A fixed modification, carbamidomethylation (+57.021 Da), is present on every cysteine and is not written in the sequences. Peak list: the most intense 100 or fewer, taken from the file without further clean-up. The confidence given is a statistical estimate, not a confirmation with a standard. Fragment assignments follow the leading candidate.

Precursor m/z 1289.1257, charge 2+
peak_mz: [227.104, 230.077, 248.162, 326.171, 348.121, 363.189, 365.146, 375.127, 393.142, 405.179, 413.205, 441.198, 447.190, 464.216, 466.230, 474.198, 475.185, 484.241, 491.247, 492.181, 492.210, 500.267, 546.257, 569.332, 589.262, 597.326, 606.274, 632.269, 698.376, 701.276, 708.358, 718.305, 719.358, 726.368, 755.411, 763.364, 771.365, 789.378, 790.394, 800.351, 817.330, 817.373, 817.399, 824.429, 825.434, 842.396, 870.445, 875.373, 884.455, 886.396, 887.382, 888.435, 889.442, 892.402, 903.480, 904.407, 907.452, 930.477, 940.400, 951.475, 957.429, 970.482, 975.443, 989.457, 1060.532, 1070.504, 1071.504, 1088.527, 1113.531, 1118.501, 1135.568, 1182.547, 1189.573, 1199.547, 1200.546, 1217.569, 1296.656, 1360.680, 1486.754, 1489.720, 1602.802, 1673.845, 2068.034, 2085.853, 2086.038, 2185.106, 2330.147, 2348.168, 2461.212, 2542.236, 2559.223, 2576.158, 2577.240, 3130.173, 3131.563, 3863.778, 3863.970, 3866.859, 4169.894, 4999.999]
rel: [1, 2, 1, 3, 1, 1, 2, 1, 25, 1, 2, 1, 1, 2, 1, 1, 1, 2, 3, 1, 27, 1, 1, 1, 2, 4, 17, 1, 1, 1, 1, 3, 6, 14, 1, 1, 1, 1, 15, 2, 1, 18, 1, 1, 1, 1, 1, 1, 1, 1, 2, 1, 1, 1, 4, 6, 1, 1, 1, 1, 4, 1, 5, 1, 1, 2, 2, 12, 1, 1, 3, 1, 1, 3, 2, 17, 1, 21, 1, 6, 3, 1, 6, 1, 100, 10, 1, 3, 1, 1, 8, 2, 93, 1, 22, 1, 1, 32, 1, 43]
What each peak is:
- y2 +TK, 248.16
- y3 +D, 363.19
- y4 +Q, 491.25
- y5 +D, 606.27
- y6 +I, 719.36
- y7 +A, 790.39
- y8 +I, 903.48
- y10 +TM, 1135.57
- y12 +PQ, 1360.68
- y13 +E, 1489.72
- y14 +L, 1602.80
- y15 +A, 1673.85
- y17^2+ +VS, 930.48
- y19 +PE, 2086.04
- y20 +V, 2185.11
- y21 +Y, 2348.17
- b2 +DN, 230.08
- b3 +Y, 393.14
- b4 +V, 492.21
- b5 +P, 589.26
- b6 +E, 718.31
- b7 +V, 817.37
- b8 +S, 904.41
- b9 +A, 975.44
- b10 +L, 1088.53
- b11 +E, 1217.57
- y19-18, 2068.03
- y21-18, 2330.15
- b3-18, 375.13
- b4-18, 474.20
- b4-17, 475.19
- b6-17, 701.28
- b7-17, 800.35
- b8-18, 886.40
- b8-17, 887.38
- b9-18, 957.43
- a3, 365.15
- a4, 464.22
- a7, 789.38
- a10, 1060.53
- a11, 1189.57
- p, 2577.24
- internal-PE, 227.10
- internal-VPE, 326.17
- internal-PEVS, 413.21
- internal-PEVSA, 484.24
- internal-PEVSAL, 597.33
Possible identities:
1. DNYVPEVSALEPQTMIAIDQDTK - 99%
Chemical formula: C111H177N27O41S
Mass error: +2.0 ppm
Matched intensity: 73%
Cleavages seen: 18 of 22
Precursor neutral mass: 2576.237 Da
Residues whose order the peaks leave open: D1-N2, P12-Q13, T14-M15, T22-K23

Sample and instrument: Organism of origin: Adineta vaga. Conditions of this sample: material: whole animal soluble protein extract. For digestion, trypsin was used. Instrument = timsTOF Pro.